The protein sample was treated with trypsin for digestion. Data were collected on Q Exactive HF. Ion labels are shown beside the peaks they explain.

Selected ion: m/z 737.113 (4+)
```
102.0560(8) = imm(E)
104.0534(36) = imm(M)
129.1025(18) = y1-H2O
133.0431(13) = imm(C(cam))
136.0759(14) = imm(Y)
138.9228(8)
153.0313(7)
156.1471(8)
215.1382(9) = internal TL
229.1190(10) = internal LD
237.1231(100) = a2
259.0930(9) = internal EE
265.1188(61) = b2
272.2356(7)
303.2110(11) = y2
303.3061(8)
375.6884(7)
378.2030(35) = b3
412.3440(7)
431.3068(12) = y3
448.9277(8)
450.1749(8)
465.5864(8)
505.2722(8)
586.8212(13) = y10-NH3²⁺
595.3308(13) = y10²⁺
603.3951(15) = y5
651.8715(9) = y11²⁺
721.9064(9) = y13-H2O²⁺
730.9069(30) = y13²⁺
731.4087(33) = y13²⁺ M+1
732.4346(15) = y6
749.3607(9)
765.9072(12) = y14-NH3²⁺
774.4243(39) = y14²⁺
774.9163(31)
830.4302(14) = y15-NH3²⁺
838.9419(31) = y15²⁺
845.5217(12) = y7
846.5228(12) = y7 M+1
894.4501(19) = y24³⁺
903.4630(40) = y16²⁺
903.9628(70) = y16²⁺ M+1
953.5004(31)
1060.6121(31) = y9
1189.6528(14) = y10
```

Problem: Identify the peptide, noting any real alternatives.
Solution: TYLLDGSC[Carbamidomethyl]MVEESGTLESQLEATKRK (almost certain)

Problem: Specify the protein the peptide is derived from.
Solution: Spectrin alpha chain, non-erythrocytic 1 (SPTAN1, Q13813), residues 2226 to 2251.

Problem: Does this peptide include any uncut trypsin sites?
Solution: 2, located after K24 and R25.